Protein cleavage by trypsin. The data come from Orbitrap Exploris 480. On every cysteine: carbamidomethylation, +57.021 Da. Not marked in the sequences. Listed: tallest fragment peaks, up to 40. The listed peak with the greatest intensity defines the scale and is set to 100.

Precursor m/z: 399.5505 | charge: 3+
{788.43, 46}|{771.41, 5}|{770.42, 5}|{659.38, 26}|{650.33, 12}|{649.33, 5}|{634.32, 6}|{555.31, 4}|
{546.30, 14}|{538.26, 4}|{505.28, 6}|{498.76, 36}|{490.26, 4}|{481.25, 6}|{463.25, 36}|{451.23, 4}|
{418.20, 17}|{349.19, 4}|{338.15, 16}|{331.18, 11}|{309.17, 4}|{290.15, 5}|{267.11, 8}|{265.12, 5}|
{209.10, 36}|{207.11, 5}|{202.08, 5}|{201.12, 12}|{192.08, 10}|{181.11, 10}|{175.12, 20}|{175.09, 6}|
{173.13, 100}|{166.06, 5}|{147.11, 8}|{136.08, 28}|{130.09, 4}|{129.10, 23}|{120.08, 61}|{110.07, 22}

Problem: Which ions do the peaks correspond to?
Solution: 175.12 y1; 290.15 y2; 418.20 y3; 546.30 y4; 659.38 y5; 788.43 y6; 463.25 y7²⁺; 309.17 y7³⁺; 498.76 y8²⁺; 555.31 y9²⁺; 201.12 b2; 538.26 b5; 770.42 y6-H2O; 771.41 y6-NH3; 490.26 y8-NH3²⁺; 173.13 a2; 181.11 internal-AH-CO; 209.10 internal-AH; 267.11 internal-HE; 338.15 internal-AHE; 451.23 internal-LAHE; 110.07 imm(H)

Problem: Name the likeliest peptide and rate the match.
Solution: SLAHELKQDR
Confidence: very high, 99%